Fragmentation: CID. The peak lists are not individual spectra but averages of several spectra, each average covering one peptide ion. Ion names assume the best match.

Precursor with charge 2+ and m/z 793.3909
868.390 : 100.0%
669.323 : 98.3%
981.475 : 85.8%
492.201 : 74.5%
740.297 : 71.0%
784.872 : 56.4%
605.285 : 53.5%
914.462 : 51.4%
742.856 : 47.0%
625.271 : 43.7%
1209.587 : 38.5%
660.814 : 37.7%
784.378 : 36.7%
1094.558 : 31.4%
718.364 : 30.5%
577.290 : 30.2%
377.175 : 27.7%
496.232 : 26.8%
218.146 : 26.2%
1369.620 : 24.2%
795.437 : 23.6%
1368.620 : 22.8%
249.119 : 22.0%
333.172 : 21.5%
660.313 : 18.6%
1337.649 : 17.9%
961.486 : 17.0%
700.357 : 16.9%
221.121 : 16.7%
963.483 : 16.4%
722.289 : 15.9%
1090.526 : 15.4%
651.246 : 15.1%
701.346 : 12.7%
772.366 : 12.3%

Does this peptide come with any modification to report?
No, none.

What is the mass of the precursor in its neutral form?
That works out to 1584.767 Da: (m/z − 1.00728) × 2.

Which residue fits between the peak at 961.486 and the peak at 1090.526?
Difference 129.040, in line with glutamate (E) (residue mass 129.043).

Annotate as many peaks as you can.
y2 218.146, y3 333.172, y4 496.232, y5 625.271, y6 740.297, y7 868.390, y8 981.475, y9 1094.558, y10 1209.587, y11 1337.649, y11++ 669.323, y12++ 742.856, b2 249.119, b3 377.175, b4 492.201, b5 605.285, b6 718.364, b8 961.486, b9 1090.526, b11 1368.620, y6-H2O 722.289, y11-H2O++ 660.313, y11-NH3++ 660.814, b6-H2O 700.357, b6-NH3 701.346, a5 577.290, precursor-H2O++ 784.378, precursor-NH3++ 784.872, b11 isotope 1369.620

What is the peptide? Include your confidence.
  TFQDLLKDEYDAK - 0.99

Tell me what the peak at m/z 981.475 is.
m/z 981.475 is assigned as y8, that is, the last 8 residues (LKDEYDAK), charge 1+.

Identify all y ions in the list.
y2, y3, y4, y5, y6, y7, y8, y9, y10, y11 and y12.